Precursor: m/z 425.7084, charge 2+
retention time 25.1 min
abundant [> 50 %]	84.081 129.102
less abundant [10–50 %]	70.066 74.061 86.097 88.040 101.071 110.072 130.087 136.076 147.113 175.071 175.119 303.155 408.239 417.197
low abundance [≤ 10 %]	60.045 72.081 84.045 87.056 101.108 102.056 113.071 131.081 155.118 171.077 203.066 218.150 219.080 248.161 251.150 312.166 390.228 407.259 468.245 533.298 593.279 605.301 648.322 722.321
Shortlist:
#1 KC[Carbamidomethyl]NETAK - very low
#2 KESNC[Propionamide]AK - very low
#3 GSISEETK - very low
The fragments do not clearly separate these candidates.
Measured neutral mass: 849.402 Da
Peak labels for the leading candidate:
mz,ion
74.061,Imm-T
84.045,Imm-E-H2O
84.081,Imm-K-NH3
87.056,Imm-N
101.108,a1
102.056,Imm-E
129.102,y1-H2O
130.087,y1-NH3
147.113,y1
218.150,y2
417.197,prec-NH3++
722.321,y6

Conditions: The sample material stems from Homo sapiens. Sample details: material: cells; extract: anti-Flag immunoprecipitation. Protease used: trypsin. Instrument: Q Exactive HF (fragmentation by HCD).